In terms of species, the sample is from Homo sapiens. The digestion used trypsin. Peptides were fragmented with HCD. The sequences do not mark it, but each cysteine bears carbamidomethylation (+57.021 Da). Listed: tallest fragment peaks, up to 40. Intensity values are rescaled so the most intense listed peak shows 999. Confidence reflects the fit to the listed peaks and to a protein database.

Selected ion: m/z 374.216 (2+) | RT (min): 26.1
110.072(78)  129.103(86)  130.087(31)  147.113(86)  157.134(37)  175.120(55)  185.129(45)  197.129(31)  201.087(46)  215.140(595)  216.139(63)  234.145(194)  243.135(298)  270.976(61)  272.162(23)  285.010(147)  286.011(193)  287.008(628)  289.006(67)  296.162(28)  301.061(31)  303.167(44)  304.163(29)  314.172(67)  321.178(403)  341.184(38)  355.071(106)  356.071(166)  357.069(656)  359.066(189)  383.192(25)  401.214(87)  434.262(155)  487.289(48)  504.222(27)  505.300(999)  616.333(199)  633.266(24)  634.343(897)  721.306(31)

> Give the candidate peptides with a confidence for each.
* IEALSSK, probability 0.99

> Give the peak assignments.
y(1)-H2O (129.103), y(1)-NH3 (130.087), y(1) (147.113), int. AL-CO (157.134), int. AL (185.129), int. EA (201.087), a(2) (215.140), y(2) (234.145), b(2) (243.135), int. ALS (272.162), b(3)-H2O (296.162), y(3)-H2O (303.167), b(3) (314.172), y(3) (321.178), y(4) (434.262), y(5)-H2O (487.289), y(5) (505.300), y(6)-H2O (616.333), y(6) (634.343)